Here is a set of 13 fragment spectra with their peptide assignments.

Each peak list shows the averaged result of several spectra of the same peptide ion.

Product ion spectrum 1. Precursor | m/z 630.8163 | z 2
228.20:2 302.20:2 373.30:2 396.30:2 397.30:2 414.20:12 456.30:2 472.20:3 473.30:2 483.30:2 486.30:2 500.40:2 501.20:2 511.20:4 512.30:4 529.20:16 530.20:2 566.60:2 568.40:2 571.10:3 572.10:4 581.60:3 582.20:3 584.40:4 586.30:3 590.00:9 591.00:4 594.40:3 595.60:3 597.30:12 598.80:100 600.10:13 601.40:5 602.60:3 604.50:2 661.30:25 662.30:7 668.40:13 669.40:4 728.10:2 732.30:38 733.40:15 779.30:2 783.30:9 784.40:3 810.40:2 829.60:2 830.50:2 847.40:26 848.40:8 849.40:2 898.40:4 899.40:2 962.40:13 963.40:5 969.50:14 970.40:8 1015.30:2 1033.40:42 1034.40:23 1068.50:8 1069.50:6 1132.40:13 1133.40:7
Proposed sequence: KVADDAPLM(+15.99)ER
Probability: 99%
Alternatives: nothing close
Explained intensity: 53%
Organism: Escherichia coli
Order not fixed by the main ion series: P7-L8, M9-R11
Ions assigned: 396.30 -> b4-H2O, 414.20 -> b4, 511.20 -> b5-H2O, 512.30 -> b5-NH3, 529.20 -> b5, 530.20 -> b5 isotope, 582.20 -> b6-H2O, 600.10 -> b6, 661.30 -> y5, 662.30 -> y5 isotope, 732.30 -> y6, 733.40 -> y6 isotope, 810.40 -> b8, 847.40 -> y7, 848.40 -> y7 isotope, 962.40 -> y8, 963.40 -> y8 isotope, 1015.30 -> y9-H2O, 1033.40 -> y9, 1034.40 -> y9 isotope, 1068.50 -> b10-H2O, 1132.40 -> y10, 1133.40 -> y10 isotope

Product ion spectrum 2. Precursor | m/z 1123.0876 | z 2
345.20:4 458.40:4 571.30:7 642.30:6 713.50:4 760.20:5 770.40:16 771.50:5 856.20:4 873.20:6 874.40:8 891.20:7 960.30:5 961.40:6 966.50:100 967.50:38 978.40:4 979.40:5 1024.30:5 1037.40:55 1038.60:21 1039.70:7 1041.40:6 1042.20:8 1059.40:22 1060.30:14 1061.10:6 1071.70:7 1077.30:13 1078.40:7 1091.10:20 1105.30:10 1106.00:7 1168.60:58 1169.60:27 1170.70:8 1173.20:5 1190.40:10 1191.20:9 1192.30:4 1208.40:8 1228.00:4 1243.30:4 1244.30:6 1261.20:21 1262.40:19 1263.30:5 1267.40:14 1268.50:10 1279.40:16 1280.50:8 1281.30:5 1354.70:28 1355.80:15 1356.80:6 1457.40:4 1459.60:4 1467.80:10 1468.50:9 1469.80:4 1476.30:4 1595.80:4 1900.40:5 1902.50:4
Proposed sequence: MTDSNTQLSVMAPVGAALLGLR
Probability: 99%
Alternatives: nothing close
Explained intensity: 68%
Organism: Escherichia coli
Order not fixed by the main ion series: M1-T6, P13-V14, G20-R22
Ions assigned: 345.20 -> y3, 458.40 -> y4, 571.30 -> y5, 642.30 -> y6, 713.50 -> y7, 760.20 -> b7-H2O, 770.40 -> y8, 771.50 -> y8 isotope, 873.20 -> b8-H2O, 874.40 -> b8-NH3, 891.20 -> b8, 960.30 -> b9-H2O, 961.40 -> b9-NH3, 966.50 -> y10, 967.50 -> y10 isotope, 978.40 -> b9, 1037.40 -> y11, 1038.60 -> y11 isotope, 1059.40 -> b10-H2O, 1077.30 -> b10, 1078.40 -> b10 isotope, 1168.60 -> y12, 1169.60 -> y12 isotope, 1190.40 -> b11-H2O, 1208.40 -> b11, 1279.40 -> b12, 1280.50 -> b12 isotope, 1354.70 -> y14, 1355.80 -> y14 isotope, 1467.80 -> y15, 1595.80 -> y16

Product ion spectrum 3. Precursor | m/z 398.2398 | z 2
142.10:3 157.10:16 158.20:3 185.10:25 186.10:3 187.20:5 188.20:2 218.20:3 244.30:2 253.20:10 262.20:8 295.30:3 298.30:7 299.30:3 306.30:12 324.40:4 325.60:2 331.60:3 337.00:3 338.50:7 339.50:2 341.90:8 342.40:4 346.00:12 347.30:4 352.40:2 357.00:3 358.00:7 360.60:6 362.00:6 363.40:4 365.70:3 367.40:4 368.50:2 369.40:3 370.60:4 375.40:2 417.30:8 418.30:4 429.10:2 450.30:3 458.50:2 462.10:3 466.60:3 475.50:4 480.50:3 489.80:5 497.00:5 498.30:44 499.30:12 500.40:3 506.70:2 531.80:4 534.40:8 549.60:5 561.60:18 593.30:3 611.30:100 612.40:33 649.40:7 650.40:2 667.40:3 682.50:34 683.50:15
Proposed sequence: IAIVHDK
Probability: 95%
Alternatives: nothing close
Explained intensity: 60%
Organism: Escherichia coli
Order not fixed by the main ion series: V4-H5
Ions assigned: 157.10 -> a2, 185.10 -> b2, 262.20 -> y2, 298.30 -> b3, 306.30 -> y5++, 498.30 -> y4, 499.30 -> y4 isotope, 534.40 -> b5, 611.30 -> y5, 612.40 -> y5 isotope, 649.40 -> b6, 650.40 -> b6 isotope, 682.50 -> y6, 683.50 -> y6 isotope

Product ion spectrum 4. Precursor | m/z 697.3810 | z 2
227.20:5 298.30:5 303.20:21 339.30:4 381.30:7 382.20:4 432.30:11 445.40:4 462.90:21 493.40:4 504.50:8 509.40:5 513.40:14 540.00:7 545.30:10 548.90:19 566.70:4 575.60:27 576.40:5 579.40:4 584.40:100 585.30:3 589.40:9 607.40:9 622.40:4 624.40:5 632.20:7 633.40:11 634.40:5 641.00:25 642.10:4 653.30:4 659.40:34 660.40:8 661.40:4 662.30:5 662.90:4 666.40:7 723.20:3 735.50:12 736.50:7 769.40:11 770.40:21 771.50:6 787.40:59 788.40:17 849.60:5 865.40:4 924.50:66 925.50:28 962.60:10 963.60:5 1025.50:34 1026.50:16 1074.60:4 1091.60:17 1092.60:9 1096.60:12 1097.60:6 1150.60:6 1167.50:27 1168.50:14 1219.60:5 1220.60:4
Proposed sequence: IIAATHQNLEQR
Probability: 99%
Alternatives: nothing close
Explained intensity: 82%
Organism: Escherichia coli
Order not fixed by the main ion series: none
Ions assigned: 227.20 -> b2, 298.30 -> b3, 303.20 -> y2, 432.30 -> y3, 462.90 -> y7++, 513.40 -> y8++, 545.30 -> y4, 548.90 -> y9++, 579.40 -> a6, 584.40 -> y10++, 589.40 -> b6-H2O, 607.40 -> b6, 641.00 -> y11++, 659.40 -> y5, 660.40 -> y5 isotope, 735.50 -> b7, 736.50 -> b7 isotope, 769.40 -> y6-H2O, 770.40 -> y6-NH3, 771.50 -> y6-NH3 isotope, 787.40 -> y6, 788.40 -> y6 isotope, 849.60 -> b8, 924.50 -> y7, 925.50 -> y7 isotope, 962.60 -> b9, 963.60 -> b9 isotope, 1025.50 -> y8, 1026.50 -> y8 isotope, 1074.60 -> b10-NH3, 1091.60 -> b10, 1092.60 -> b10 isotope, 1096.60 -> y9, 1097.60 -> y9 isotope, 1150.60 -> y10-NH3, 1167.50 -> y10, 1168.50 -> y10 isotope, 1219.60 -> b11, 1220.60 -> b11 isotope

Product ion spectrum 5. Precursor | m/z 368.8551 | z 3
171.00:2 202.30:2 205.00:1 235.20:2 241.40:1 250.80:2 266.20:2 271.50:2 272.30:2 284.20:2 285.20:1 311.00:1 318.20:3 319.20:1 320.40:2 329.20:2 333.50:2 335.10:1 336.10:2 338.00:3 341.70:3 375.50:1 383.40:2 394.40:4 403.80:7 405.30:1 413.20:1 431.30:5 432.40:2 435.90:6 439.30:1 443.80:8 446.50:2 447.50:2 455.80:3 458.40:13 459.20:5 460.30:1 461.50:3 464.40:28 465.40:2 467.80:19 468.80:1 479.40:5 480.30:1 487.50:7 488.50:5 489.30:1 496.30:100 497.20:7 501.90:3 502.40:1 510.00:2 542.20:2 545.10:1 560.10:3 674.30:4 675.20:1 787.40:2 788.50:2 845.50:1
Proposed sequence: LGM(+15.99)INEFHK
Probability: 99%
Alternatives: nothing close
Explained intensity: 42%
Organism: Escherichia coli
Order not fixed by the main ion series: I4-K9
Ions assigned: 171.00 -> b2, 318.20 -> b3, 394.40 -> y6++, 467.80 -> y7++, 496.30 -> y8++

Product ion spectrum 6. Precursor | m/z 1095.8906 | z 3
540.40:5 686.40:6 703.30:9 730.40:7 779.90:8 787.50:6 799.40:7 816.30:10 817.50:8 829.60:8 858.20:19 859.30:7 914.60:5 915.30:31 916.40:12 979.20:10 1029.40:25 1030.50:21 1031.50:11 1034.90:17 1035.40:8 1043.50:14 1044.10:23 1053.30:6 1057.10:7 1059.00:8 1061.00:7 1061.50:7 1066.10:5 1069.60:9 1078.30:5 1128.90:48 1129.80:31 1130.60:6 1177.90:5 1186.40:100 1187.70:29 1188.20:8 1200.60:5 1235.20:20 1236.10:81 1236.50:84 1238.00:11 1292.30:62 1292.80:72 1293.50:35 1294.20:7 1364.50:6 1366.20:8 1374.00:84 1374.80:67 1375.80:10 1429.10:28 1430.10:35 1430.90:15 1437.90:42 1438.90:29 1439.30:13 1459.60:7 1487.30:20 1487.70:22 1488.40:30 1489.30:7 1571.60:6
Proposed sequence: IAQVQYLVDGLEEIGVVCQQAGGHAAFVDAGK
Probability: 90%
Alternatives: nothing close
Explained intensity: 48%
Organism: Escherichia coli
Order not fixed by the main ion series: I1-Q3, V8-L11, C18-A21, H24-K32
Ions assigned: 540.40 -> b5, 703.30 -> b6, 779.90 -> y16++, 799.40 -> b7-NH3, 816.30 -> b7, 829.60 -> y17++, 858.20 -> y18++, 914.60 -> y19++, 915.30 -> y9, 916.40 -> y9 isotope, 979.20 -> y20++, 1029.40 -> y11, 1043.50 -> y21++, 1069.60 -> b10-H2O, 1128.90 -> b21++ or y23++, 1186.40 -> y24++ or b23++, 1200.60 -> b11, 1236.10 -> y25++, 1292.30 -> y26++, 1374.00 -> y27++, 1429.10 -> y28-NH3++ or y28-H2O++, 1437.90 -> y28++, 1459.60 -> y15, 1487.70 -> y29++, 1571.60 -> b14

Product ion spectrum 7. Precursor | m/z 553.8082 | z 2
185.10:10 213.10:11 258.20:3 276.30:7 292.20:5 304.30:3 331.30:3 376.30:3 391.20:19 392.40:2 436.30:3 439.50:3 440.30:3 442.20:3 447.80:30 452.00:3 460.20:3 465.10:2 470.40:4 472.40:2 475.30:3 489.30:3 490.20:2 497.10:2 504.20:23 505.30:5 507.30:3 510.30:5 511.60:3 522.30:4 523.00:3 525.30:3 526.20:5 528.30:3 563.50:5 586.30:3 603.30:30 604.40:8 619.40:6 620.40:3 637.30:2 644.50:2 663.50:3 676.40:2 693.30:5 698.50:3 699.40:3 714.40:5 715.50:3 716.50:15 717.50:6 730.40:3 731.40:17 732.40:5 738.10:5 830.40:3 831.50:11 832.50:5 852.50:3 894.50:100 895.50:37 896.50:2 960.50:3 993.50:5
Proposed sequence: LVYQVIDEK
Probability: 99%
Alternatives: nothing close
Explained intensity: 73%
Organism: Escherichia coli
Order not fixed by the main ion series: V5-I6
Ions assigned: 185.10 -> a2, 213.10 -> b2, 258.20 -> y2-H2O, 376.30 -> b3, 391.20 -> y3, 392.40 -> y3 isotope, 447.80 -> y7++, 504.20 -> y4 or b4, 603.30 -> y5, 604.40 -> y5 isotope, 698.50 -> b6-H2O, 699.40 -> b6-NH3, 714.40 -> y6-NH3, 715.50 -> y6-NH3 isotope, 716.50 -> b6, 717.50 -> b6 isotope, 731.40 -> y6, 732.40 -> y6 isotope, 831.50 -> b7, 832.50 -> b7 isotope, 894.50 -> y7, 895.50 -> y7 isotope, 960.50 -> b8, 993.50 -> y8

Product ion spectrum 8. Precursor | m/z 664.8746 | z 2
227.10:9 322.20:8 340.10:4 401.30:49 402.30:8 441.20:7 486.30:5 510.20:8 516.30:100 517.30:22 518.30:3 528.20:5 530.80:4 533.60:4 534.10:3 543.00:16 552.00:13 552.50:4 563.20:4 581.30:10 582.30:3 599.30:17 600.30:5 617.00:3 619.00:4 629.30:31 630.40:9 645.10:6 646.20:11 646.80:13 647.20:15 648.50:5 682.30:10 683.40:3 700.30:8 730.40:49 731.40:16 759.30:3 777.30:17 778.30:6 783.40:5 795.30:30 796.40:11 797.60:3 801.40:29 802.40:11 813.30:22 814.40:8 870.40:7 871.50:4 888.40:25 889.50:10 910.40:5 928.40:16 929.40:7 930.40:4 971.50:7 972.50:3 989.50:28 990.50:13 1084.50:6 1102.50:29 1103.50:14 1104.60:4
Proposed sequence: IIITSATIDPER
Probability: 99%
Alternatives: nothing close
Explained intensity: 78%
Organism: Escherichia coli
Order not fixed by the main ion series: P10-R12
Ions assigned: 227.10 -> b2, 322.20 -> b3-H2O, 340.10 -> b3, 401.30 -> y3 or y7++, 441.20 -> b4, 510.20 -> b5-H2O, 516.30 -> y4, 517.30 -> y4 isotope, 528.20 -> b5, 543.00 -> y10-H2O++, 552.00 -> y10++, 581.30 -> b6-H2O, 582.30 -> b6-H2O isotope, 599.30 -> b6, 600.30 -> b6 isotope, 629.30 -> y5, 630.40 -> y5 isotope, 682.30 -> b7-H2O, 683.40 -> b7-H2O isotope, 700.30 -> b7, 730.40 -> y6, 731.40 -> y6 isotope, 783.40 -> y7-H2O, 801.40 -> y7, 802.40 -> y7 isotope, 813.30 -> b8, 814.40 -> b8 isotope, 870.40 -> y8-H2O, 888.40 -> y8, 889.50 -> y8 isotope, 910.40 -> b9-H2O, 928.40 -> b9, 929.40 -> b9 isotope, 971.50 -> y9-H2O, 989.50 -> y9, 990.50 -> y9 isotope, 1084.50 -> y10-H2O, 1102.50 -> y10, 1103.50 -> y10 isotope

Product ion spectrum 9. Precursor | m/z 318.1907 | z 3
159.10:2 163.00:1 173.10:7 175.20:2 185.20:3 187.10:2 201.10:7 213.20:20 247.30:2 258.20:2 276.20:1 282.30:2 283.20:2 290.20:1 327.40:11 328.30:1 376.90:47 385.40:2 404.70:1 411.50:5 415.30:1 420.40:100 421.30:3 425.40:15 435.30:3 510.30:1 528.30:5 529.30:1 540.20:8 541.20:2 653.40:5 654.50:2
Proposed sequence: ISVIDLHR
Probability: 99%
Alternatives: nothing close
Explained intensity: 88%
Organism: Escherichia coli
Order not fixed by the main ion series: L6-H7
Ions assigned: 173.10 -> a2, 175.20 -> y1, 201.10 -> b2, 213.20 -> y3++, 282.30 -> b3-H2O, 327.40 -> y5++, 376.90 -> y6++, 420.40 -> y7++, 425.40 -> y3, 528.30 -> b5, 529.30 -> b5 isotope, 540.20 -> y4, 541.20 -> y4 isotope, 653.40 -> y5, 654.50 -> y5 isotope

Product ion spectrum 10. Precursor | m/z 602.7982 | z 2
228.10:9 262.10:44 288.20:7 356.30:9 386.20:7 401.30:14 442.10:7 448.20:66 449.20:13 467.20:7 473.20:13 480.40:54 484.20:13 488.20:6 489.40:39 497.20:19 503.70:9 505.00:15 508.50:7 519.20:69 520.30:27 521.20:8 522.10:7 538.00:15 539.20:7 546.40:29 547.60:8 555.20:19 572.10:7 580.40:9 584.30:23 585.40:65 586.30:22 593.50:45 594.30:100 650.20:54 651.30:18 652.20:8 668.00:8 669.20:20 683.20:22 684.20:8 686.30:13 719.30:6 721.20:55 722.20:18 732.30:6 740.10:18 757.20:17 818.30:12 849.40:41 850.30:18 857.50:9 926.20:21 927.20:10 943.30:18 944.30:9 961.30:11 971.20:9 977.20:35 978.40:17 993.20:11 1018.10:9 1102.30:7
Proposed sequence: INQQAMAWSR
Probability: 99%
Alternatives: nothing close
Explained intensity: 53%
Organism: Escherichia coli
Order not fixed by the main ion series: S9-R10
Ions assigned: 228.10 -> b2, 262.10 -> y2, 448.20 -> y3, 449.20 -> y3 isotope, 467.20 -> b4-NH3, 484.20 -> b4, 489.40 -> y8++, 519.20 -> y4, 520.30 -> y4 isotope, 546.40 -> y9++, 555.20 -> b5, 593.50 -> parent-H2O++, 650.20 -> y5, 651.30 -> y5 isotope, 669.20 -> b6-NH3, 686.30 -> b6, 721.20 -> y6, 722.20 -> y6 isotope, 757.20 -> b7, 849.40 -> y7, 850.30 -> y7 isotope, 943.30 -> b8, 944.30 -> b8 isotope, 977.20 -> y8

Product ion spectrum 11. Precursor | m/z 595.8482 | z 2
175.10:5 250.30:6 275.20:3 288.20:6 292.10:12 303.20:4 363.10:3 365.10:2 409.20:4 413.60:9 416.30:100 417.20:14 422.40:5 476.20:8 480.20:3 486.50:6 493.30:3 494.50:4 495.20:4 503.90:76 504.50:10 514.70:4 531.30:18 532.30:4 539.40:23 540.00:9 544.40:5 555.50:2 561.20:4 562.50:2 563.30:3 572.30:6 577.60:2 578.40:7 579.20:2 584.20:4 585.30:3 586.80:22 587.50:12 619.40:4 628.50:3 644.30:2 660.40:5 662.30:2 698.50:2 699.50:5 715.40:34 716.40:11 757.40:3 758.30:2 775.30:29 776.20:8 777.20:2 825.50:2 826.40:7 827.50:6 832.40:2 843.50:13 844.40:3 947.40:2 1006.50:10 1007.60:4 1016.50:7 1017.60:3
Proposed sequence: LAYQLADKLR
Probability: 99%
Alternatives: nothing close
Explained intensity: 71%
Organism: Escherichia coli
Order not fixed by the main ion series: L5-A6
Ions assigned: 175.10 -> y1, 288.20 -> y2, 416.30 -> y3, 417.20 -> y3 isotope, 476.20 -> b4, 503.90 -> y8++, 531.30 -> y4, 532.30 -> y4 isotope, 539.40 -> y9++, 572.30 -> b5-NH3, 586.80 -> parent-H2O++, 660.40 -> b6, 715.40 -> y6, 716.40 -> y6 isotope, 757.40 -> b7-H2O, 775.30 -> b7, 776.20 -> b7 isotope, 825.50 -> y7-H2O, 826.40 -> y7-NH3, 843.50 -> y7, 844.40 -> y7 isotope, 1006.50 -> y8, 1007.60 -> y8 isotope, 1016.50 -> b9, 1017.60 -> b9 isotope

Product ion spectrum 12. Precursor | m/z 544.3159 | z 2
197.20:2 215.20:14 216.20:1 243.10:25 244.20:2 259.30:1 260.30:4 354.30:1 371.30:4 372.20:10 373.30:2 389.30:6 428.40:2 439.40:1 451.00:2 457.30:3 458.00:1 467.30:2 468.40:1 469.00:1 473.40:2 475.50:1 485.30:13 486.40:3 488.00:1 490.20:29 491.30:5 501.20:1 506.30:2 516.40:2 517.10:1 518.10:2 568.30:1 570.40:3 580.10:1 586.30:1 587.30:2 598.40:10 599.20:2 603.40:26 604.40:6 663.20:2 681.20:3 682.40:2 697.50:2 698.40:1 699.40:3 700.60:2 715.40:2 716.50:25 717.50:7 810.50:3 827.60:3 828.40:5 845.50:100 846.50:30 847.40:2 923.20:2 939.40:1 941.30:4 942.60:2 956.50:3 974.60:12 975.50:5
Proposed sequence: IEELITELK
Probability: 99%
Alternatives: nothing close
Explained intensity: 84%
Organism: Escherichia coli
Order not fixed by the main ion series: L8-K9
Ions assigned: 215.20 -> a2, 243.10 -> b2, 260.30 -> y2, 371.30 -> y3-H2O, 372.20 -> b3, 373.30 -> b3 isotope, 389.30 -> y3, 457.30 -> a4, 467.30 -> b4-H2O, 485.30 -> b4, 486.40 -> b4 isotope, 490.20 -> y4, 491.30 -> y4 isotope, 570.40 -> a5, 598.40 -> b5, 603.40 -> y5, 604.40 -> y5 isotope, 699.40 -> b6, 700.60 -> b6 isotope, 716.50 -> y6, 717.50 -> y6 isotope, 810.50 -> b7-H2O, 827.60 -> y7-H2O, 845.50 -> y7, 846.50 -> y7 isotope, 956.50 -> y8-H2O, 974.60 -> y8, 975.50 -> y8 isotope

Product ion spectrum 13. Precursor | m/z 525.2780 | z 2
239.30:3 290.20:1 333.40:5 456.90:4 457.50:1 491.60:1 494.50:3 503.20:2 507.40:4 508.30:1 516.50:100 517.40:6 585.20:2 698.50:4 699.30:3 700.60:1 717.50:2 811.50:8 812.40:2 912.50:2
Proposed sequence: HTLLHDASR
Probability: 99%
Alternatives: nothing close
Explained intensity: 84%
Organism: Escherichia coli
Order not fixed by the main ion series: H5-D6, A7-R9
Ions assigned: 239.30 -> b2, 333.40 -> y3, 456.90 -> y8++, 516.50 -> parent-H2O++, 585.20 -> y5, 698.50 -> y6, 717.50 -> b6, 811.50 -> y7, 812.40 -> y7 isotope

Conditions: The specimen is from Escherichia coli. Tandem mass spectra were obtained by CID. Fragment masses are of low resolution, good to about 0.5 m/z.